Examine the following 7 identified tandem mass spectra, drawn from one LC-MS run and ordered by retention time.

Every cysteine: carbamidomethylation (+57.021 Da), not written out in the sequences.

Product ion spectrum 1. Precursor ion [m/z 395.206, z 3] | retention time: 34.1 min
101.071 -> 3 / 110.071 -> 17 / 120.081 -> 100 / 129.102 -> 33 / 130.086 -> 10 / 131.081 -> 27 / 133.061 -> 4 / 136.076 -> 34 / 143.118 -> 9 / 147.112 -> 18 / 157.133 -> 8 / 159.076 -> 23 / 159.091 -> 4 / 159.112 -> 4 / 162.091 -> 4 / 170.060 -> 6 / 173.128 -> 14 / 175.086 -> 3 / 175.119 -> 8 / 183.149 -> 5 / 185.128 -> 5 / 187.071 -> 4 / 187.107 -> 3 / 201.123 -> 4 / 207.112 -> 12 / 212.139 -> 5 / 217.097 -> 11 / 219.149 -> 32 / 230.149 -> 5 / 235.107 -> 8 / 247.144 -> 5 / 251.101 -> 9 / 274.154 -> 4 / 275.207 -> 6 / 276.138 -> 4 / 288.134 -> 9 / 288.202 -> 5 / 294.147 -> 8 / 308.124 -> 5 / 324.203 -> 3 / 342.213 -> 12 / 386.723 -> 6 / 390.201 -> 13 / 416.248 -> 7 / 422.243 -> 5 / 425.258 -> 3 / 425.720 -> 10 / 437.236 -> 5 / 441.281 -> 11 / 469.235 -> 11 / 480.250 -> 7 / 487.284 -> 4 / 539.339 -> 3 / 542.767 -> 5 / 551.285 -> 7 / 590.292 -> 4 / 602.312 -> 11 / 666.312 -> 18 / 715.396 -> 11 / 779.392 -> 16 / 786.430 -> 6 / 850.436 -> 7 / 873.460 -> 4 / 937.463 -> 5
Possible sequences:
* VFSALDEM[+15.9949]KK (confidence 99%)
Matched intensity: 51%
Species: Marchantia polymorpha
Order taken from the database: none
Marked peaks:
147.112 → y1
275.207 → y2
422.243 → y3
551.285 → y4
666.312 → y5
779.392 → y6
390.201 → y6 2+
850.436 → y7
425.720 → y7 2+
937.463 → y8
469.235 → y8 2+
542.767 → y9 2+
247.144 → b2
129.102 → y1-H2O
130.086 → y1-NH3
487.284 → y4-CH4SO
602.312 → y5-CH4SO
715.396 → y6-CH4SO
786.430 → y7-CH4SO
873.460 → y8-CH4SO
437.236 → y8-CH4SO 2+
219.149 → a2
120.081 → imm(F)

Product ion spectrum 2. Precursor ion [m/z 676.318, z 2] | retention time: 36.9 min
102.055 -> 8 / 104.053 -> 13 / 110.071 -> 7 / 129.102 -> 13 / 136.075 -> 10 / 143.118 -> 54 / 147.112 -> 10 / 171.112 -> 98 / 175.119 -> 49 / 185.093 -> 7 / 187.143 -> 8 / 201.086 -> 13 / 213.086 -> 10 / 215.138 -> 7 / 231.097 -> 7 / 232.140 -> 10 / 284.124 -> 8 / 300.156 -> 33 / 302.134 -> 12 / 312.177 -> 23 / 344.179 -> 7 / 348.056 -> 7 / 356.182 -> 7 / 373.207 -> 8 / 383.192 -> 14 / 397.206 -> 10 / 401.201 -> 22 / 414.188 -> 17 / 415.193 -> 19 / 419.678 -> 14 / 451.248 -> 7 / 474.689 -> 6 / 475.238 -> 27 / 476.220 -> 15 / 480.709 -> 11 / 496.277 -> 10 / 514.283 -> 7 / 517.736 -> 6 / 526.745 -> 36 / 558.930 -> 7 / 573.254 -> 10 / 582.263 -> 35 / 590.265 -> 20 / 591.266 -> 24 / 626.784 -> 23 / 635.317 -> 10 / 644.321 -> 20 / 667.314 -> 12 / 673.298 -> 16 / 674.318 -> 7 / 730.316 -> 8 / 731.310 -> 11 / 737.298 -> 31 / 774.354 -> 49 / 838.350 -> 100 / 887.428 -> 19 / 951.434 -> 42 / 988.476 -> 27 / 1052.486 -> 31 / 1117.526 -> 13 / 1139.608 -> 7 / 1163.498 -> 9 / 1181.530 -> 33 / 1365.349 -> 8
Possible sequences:
* VAETLTM[+15.9949]DYHR (confidence 99%)
Matched intensity: 81%
Order taken from the database: none
Marked peaks:
175.119 → y1
312.177 → y2
475.238 → y3
590.265 → y4
737.298 → y5
838.350 → y6
419.678 → y6 2+
951.434 → y7
476.220 → y7 2+
1052.486 → y8
526.745 → y8 2+
1181.530 → y9
591.266 → y9 2+
626.784 → y10 2+
171.112 → b2
300.156 → b3
401.201 → b4
514.283 → b5
774.354 → y6-CH4SO
988.476 → y8-CH4SO
517.736 → y8-H2O 2+
1117.526 → y9-CH4SO
582.263 → y9-H2O 2+
383.192 → b4-H2O
496.277 → b5-H2O
143.118 → a2
373.207 → a4
644.321 → p-CH4SO 2+
667.314 → p-H2O 2+
187.143 → internal TL-CO
201.086 → internal AE
213.086 → internal ET-H2O
215.138 → internal TL
231.097 → internal ET
284.124 → internal AET-H2O
302.134 → internal AET
344.179 → internal ETL
102.055 → imm(E)
104.053 → imm(M)
110.071 → imm(H)
136.075 → imm(Y)

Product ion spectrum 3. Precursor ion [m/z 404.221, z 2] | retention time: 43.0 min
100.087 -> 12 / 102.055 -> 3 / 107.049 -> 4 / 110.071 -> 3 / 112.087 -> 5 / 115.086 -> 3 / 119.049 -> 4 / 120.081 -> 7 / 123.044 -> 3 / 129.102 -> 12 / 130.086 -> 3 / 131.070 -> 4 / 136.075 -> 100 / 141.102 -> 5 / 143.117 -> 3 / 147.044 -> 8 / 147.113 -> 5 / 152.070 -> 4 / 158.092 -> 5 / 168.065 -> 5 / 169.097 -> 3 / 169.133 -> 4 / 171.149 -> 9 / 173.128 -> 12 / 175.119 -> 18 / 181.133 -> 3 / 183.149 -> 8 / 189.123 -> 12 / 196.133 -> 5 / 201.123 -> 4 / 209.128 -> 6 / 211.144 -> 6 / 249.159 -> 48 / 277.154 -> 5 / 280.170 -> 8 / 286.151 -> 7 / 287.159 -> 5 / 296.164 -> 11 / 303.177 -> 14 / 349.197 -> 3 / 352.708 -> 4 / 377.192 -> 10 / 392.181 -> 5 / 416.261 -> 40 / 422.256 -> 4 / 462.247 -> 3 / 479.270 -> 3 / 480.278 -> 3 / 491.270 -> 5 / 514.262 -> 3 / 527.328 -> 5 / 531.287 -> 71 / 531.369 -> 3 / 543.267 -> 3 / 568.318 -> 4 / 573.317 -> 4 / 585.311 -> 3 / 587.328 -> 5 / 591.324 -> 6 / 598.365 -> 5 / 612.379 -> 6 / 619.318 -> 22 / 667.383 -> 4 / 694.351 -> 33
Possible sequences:
* LYDLGAR (confidence 95%)
Matched intensity: 55%
Species: Marchantia polymorpha
Order taken from the database: G5-A6
Marked peaks:
175.119 → y1
303.177 → y3
416.261 → y4
531.287 → y5
694.351 → y6
277.154 → b2
392.181 → b3
158.092 → y1-NH3
286.151 → y3-NH3
514.262 → y5-NH3
249.159 → a2
112.087 → imm(R-NH3)
136.075 → imm(Y)

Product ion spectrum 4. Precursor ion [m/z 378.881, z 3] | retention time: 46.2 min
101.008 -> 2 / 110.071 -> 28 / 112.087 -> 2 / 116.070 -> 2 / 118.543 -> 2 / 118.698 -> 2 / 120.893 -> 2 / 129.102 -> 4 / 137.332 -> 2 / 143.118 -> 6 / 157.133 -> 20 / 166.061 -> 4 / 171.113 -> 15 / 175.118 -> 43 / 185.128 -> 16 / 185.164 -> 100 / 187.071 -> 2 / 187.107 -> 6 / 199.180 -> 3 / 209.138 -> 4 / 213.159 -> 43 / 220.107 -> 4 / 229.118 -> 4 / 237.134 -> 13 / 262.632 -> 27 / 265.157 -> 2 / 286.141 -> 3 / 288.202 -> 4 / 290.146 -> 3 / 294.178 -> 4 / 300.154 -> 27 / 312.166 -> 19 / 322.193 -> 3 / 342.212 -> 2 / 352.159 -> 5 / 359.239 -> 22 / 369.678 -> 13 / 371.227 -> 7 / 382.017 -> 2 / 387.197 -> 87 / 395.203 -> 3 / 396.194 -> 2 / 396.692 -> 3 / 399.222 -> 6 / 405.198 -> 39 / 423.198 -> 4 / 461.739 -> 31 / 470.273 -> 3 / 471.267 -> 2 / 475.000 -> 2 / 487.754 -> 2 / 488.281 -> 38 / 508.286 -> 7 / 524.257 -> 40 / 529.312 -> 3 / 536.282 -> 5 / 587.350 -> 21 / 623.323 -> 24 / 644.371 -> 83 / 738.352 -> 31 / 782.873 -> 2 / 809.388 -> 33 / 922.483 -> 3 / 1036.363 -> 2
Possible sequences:
* IVLADVHPDR (confidence 99%)
Matched intensity: 69%
Species: Marchantia polymorpha
Order taken from the database: I1-V2
Marked peaks:
175.118 → y1
290.146 → y2
387.197 → y3
524.257 → y4
262.632 → y4 2+
623.323 → y5
312.166 → y5 2+
738.352 → y6
369.678 → y6 2+
809.388 → y7
405.198 → y7 2+
461.739 → y8 2+
213.159 → b2
396.194 → y7-H2O 2+
185.164 → a2
157.133 → internal LA-CO
185.128 → internal LA
187.071 → internal AD
209.138 → internal VH-CO
237.134 → internal VH
286.141 → internal ADV
300.154 → internal LAD
352.159 → internal DVH
423.198 → internal ADVH
110.071 → imm(H)
112.087 → imm(R-NH3)
Looks chimeric with: LGVEALR/2 at m/z 379.23, with b2 171.113, y2 288.202, y3 359.239, b4 399.222, y4 488.281, y5 587.350, y6 644.371

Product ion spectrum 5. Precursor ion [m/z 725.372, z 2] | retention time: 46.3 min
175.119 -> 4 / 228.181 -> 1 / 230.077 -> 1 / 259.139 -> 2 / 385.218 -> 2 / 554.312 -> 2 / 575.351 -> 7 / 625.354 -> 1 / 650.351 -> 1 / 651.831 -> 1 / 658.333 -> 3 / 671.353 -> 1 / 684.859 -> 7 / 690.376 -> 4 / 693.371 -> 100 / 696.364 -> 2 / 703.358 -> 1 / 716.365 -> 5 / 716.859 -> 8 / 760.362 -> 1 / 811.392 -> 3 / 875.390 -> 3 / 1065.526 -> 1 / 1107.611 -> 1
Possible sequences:
* RVEM[+15.9949]LDDVTVTR (confidence 90%)
Matched intensity: 88%
Species: Marchantia polymorpha
Order taken from the database: R1-E3, M4-D6, V8-T11
Marked peaks:
175.119 → y1
575.351 → y5
690.376 → y6
1065.526 → y9
385.218 → b3
760.362 → b6
875.390 → b7
259.139 → y2-NH3
696.364 → b6-CH4SO
811.392 → b7-CH4SO
228.181 → a2
693.371 → p-CH4SO 2+
716.365 → p-H2O 2+
716.859 → p-NH3 2+

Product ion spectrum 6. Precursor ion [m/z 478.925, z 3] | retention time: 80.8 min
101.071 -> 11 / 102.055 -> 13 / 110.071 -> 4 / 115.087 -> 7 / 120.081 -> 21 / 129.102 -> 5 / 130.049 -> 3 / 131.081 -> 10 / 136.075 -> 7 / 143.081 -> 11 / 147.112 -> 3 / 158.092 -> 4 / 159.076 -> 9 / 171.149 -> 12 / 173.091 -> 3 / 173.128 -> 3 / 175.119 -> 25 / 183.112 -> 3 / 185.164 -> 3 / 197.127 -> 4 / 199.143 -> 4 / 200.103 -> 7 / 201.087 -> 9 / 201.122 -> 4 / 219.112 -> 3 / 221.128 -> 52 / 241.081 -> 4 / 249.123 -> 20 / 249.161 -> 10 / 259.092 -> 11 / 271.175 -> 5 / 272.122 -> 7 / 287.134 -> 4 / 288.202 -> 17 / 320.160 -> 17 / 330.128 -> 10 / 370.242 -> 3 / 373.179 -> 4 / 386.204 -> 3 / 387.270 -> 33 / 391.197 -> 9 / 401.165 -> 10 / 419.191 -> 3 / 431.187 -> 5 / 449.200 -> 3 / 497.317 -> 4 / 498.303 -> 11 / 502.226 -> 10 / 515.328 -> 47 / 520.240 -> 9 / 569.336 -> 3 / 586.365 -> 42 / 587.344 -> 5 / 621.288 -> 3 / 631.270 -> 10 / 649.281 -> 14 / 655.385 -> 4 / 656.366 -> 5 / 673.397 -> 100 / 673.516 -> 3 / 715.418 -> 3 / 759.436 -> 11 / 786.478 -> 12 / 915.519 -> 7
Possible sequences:
* TFAAEEISAQVLR (confidence 99%)
Matched intensity: 88%
Species: Marchantia polymorpha
Order taken from the database: T1-F2
Marked peaks:
175.119 → y1
288.202 → y2
387.270 → y3
515.328 → y4
586.365 → y5
673.397 → y6
786.478 → y7
915.519 → y8
249.123 → b2
320.160 → b3
391.197 → b4
520.240 → b5
649.281 → b6
158.092 → y1-NH3
271.175 → y2-NH3
370.242 → y3-NH3
497.317 → y4-H2O
498.303 → y4-NH3
569.336 → y5-NH3
655.385 → y6-H2O
656.366 → y6-NH3
502.226 → b5-H2O
631.270 → b6-H2O
221.128 → a2
621.288 → a6
115.087 → internal AA-CO
131.081 → internal SA-CO
143.081 → internal AA
159.076 → internal SA
173.091 → internal AE-CO
173.128 → internal IS-CO
183.112 → internal IS-H2O
200.103 → internal AQ
201.087 → internal AE
201.122 → internal IS
219.112 → internal FA
241.081 → internal EE-H2O
259.092 → internal EE
272.122 → internal AAE
287.134 → internal SAQ
330.128 → internal AEE
386.204 → internal SAQV
401.165 → internal AAEE
419.191 → internal FAAE
101.071 → imm(Q)
102.055 → imm(E)
120.081 → imm(F)

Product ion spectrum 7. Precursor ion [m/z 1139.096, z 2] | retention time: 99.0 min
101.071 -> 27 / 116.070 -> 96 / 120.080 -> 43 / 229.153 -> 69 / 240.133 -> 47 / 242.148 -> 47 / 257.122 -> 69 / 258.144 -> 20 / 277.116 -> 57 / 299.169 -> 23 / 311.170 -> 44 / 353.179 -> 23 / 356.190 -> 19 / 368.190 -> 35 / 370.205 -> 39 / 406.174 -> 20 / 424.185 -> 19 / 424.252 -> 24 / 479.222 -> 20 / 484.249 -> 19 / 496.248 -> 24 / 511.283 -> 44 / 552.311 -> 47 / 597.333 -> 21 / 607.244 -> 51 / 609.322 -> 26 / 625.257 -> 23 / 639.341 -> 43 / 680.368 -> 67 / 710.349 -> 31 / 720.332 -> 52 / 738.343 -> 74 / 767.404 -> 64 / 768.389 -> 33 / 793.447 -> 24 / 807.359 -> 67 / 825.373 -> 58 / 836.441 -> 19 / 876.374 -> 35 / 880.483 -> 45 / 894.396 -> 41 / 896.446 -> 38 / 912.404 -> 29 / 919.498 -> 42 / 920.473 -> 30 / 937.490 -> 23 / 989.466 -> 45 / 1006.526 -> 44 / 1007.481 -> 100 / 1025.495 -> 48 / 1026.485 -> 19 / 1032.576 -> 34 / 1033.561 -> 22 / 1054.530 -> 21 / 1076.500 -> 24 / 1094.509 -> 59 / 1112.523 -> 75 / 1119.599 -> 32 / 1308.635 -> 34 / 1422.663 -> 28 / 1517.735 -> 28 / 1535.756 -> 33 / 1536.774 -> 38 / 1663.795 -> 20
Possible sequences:
* EFFSGGLSSISPVNIQQLGSLP (confidence 99%)
Matched intensity: 65%
Order taken from the database: E1-F2, S4-G6, P12-V13, Q16-S20
Marked peaks:
116.070 → y1
229.153 → y2
277.116 → b2
424.185 → b3
625.257 → b6
738.343 → b7
825.373 → b8
912.404 → b9
1025.495 → b10
1112.523 → b11
1308.635 → b13
1422.663 → b14
1535.756 → b15
406.174 → b3-H2O
607.244 → b6-H2O
720.332 → b7-H2O
807.359 → b8-H2O
894.396 → b9-H2O
1007.481 → b10-H2O
1094.509 → b11-H2O
1517.735 → b15-H2O
710.349 → a7
240.133 → internal GLS-H2O
242.148 → internal IQ
257.122 → internal QQ
258.144 → internal GLS
299.169 → internal QLG
311.170 → internal PVN
356.190 → internal NIQ
370.205 → internal IQQ
424.252 → internal PVNI
484.249 → internal NIQQ
552.311 → internal PVNIQ
680.368 → internal PVNIQQ
101.071 → imm(Q)
120.080 → imm(F)

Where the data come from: Derived from Marchantia polymorpha. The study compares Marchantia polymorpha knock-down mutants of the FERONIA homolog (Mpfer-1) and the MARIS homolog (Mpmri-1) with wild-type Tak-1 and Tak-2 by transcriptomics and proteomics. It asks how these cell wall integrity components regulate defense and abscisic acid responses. Proteolytic enzyme: trypsin. Run on Q Exactive Plus, fragmented with HCD.